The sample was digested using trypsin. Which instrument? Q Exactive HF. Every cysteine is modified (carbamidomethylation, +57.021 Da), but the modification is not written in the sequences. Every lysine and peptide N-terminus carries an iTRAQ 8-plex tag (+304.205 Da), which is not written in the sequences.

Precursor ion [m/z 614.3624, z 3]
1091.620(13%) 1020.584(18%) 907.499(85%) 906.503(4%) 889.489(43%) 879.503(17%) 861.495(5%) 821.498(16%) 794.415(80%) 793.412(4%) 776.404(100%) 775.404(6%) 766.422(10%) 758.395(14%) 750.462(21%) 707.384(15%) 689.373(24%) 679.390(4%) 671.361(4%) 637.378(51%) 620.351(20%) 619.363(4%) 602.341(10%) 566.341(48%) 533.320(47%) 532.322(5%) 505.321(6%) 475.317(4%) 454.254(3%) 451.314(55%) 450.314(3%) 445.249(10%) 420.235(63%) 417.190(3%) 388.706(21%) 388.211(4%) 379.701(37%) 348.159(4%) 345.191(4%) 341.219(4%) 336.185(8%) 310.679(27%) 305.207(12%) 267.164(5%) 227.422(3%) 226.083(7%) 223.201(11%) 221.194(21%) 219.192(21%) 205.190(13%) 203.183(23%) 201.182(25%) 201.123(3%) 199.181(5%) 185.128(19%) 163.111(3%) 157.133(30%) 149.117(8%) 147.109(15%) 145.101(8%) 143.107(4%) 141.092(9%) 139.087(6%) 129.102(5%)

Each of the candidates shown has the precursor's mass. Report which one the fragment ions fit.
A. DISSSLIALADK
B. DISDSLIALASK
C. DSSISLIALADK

Answer: A

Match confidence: confident
Labelled peaks:
* 157.133 = int IA-28
* 185.128 = int IA
* 201.123 = int IS
* 310.679 = y3-17^2
* 420.235 = b1
* 451.314 = y1
* 505.321 = a2
* 533.320 = b2
* 566.341 = y2
* 602.341 = b3-18
* 619.363 = y3-18
* 620.351 = b3
* 637.378 = y3
* 679.390 = a4
* 689.373 = b4-18
* 707.384 = b4
* 750.462 = y4
* 766.422 = a5
* 776.404 = b5-18
* 794.415 = b5
* 821.498 = y5
* 879.503 = a6
* 889.489 = b6-18
* 907.499 = b6
* 1020.584 = b7
* 1091.620 = b8